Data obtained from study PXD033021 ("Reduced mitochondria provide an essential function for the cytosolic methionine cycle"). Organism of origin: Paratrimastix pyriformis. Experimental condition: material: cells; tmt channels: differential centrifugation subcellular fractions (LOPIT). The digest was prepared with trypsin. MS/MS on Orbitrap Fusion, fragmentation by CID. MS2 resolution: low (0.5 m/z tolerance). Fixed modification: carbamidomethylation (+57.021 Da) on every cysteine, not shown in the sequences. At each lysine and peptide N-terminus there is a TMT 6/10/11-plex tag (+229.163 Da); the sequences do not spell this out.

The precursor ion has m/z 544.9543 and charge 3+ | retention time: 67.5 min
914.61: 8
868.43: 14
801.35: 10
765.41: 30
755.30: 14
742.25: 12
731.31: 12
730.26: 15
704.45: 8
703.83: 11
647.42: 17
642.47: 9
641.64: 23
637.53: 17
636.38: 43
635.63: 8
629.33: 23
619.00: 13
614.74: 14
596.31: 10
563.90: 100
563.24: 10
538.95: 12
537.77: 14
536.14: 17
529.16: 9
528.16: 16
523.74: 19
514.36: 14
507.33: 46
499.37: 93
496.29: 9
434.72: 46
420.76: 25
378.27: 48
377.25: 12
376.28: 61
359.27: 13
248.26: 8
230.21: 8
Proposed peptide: HMQEIEEMK, confident
Modified residues: only the fixed ones; Calculated monoisotopic mass: 1631.8417 Da; Error: -0.4 ppm; Intensity explained: 63%; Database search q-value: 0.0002; Order taken from the database: H1-E4
Peak labels:
  563.90 b7++
  499.37 b6++
  376.28 y1+
  378.27 b4++
  507.33 y2+
  434.72 b5++
  636.38 y3+
  765.41 y4+
  629.33 b8++
  637.53 y3+ iso1
  868.43 b5+
  755.30 b4+
  359.27 y1-NH3+
  377.25 y1+ iso1